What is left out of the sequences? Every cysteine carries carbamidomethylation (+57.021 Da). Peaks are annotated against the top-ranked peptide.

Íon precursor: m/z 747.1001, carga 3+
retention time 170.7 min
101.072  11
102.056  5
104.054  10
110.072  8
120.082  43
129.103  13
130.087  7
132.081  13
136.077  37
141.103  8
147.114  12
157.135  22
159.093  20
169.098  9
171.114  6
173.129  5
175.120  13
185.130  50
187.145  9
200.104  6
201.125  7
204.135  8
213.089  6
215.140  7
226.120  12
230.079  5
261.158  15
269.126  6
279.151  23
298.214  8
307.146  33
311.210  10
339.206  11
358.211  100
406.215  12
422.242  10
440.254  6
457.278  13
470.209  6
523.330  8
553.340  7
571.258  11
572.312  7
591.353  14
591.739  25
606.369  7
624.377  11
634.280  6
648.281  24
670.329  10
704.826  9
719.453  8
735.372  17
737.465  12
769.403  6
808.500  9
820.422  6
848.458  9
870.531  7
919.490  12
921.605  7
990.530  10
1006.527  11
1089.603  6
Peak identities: 147.114 [y1] | 204.135 [y2] | 261.158 [y3] | 358.211 [y4] | 457.278 [y5] | 572.312 [y6] | 735.372 [y7] | 848.458 [y8] | 919.490 [y9] | 1006.527 [y10] | 185.130 [b2] | 298.214 [b3] | 523.330 [b6] | 737.465 [b8] | 129.103 [y1-18] | 130.087 [y1-17] | 440.254 [y5-17] | 719.453 [b8-18] | 157.135 [a2] | 141.103 [internal-PA-28] | 169.098 [internal-PA] | 171.114 [internal-GI] | 187.145 [internal-IT-28] | 200.104 [internal-AQ] | 215.140 [internal-IT] | 226.120 [internal-PAG] | 339.206 [internal-LPAG] | 553.340 [internal-PAGITI] | 101.072 [Q immonium] | 136.077 [Y immonium]
Likeliest peptide: IALPAGITIALAQSALYDVPGGK
Conf.: near certain, 98%
Chemical formula: C103H171N25O30; Error: +7.2 ppm; Neutral mass: 2238.278 Da; Order not fixed by the main ion series: I1-A2, P4-G6, I7-T8, I9-Q13

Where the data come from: Taxonomy: Candida albicans. Conditions of this sample: material: isolated mitochondria; extract: FASP trypsin digest. Peptides were produced with trypsin as the protease. Tandem mass spectra were obtained on LTQ Orbitrap Elite by means of HCD fragmentation.